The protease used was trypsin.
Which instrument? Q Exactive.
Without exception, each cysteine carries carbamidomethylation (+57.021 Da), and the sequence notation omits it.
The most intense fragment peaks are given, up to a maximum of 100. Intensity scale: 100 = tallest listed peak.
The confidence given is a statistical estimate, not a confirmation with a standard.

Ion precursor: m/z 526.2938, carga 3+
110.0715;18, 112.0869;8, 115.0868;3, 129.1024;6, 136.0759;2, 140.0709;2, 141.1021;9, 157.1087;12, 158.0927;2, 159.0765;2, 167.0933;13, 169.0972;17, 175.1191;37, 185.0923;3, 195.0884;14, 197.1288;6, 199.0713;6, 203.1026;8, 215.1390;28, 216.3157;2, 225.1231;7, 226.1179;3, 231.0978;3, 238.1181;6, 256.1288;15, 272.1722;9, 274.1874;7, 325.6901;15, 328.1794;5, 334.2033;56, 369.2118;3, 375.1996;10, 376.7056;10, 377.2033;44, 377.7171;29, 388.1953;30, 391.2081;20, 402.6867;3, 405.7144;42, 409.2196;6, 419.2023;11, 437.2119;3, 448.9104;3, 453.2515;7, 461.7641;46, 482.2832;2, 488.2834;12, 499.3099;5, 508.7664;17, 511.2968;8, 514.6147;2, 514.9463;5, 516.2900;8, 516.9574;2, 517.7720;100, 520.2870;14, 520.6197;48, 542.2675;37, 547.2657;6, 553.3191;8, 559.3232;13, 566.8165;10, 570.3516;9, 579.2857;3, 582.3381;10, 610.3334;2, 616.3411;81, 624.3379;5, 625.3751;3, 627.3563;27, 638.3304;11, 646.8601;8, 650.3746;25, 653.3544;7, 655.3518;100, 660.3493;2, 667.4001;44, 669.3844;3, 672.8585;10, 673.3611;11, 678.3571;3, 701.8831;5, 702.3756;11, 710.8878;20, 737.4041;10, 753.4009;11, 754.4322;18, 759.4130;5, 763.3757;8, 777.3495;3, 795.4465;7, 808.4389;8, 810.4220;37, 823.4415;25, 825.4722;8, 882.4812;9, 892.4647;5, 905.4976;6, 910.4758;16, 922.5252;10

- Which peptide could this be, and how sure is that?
  - RQEAGLPASPAARPR - very high

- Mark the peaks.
  655.3518 b6; 334.2033 y6^2; 520.6197 precursor-NH3^3; 461.7641 y9^2; 667.4001 y6; 175.1191 y1; 542.2675 b5; 377.7171 y7^2; 627.3563 a6; 650.3746 y6-NH3; 823.4415 b8; 710.8878 y14^2; 754.4322 y7; 169.0972 int. PA; 910.4758 b9; 256.1288 int. PAS; 325.6901 y6-NH3^2; 520.2870 precursor-H2O^3; 157.1087 y1-H2O; 638.3304 b6-NH3; 702.3756 y14-NH3^2; 922.5252 y9; 737.4041 y7-NH3; 376.7056 b7^2; 582.3381 y12^2; 882.4812 a9; 141.1021 int. PA-CO; 272.1722 y2; 570.3516 y5; 825.4722 y8; 553.3191 y5-NH3; 646.8601 y13^2; 808.4389 y8-NH3; 112.0869 imm(R-NH3); 795.4465 a8; 653.3544 b13^2; 453.2515 y9-NH3^2; 238.1181 int. PAS-H2O; 905.4976 y9-NH3; 701.8831 b14^2; 892.4647 b9-H2O; 499.3099 y4; 328.1794 b6^2; 369.2118 int. LPAS; 185.0923 int. SP; 482.2832 y4-NH3; 158.0927 y1-NH3; 159.0765 int. AS
Probable second peptide in the scan: EIGHGALAER/2 at m/z 526.78, with 375.1996 y3; 437.2119 b4; 488.2834 y4; 559.3232 y5; 616.3411 y6; 678.3571 b7; 753.4009 y7; 810.4220 y8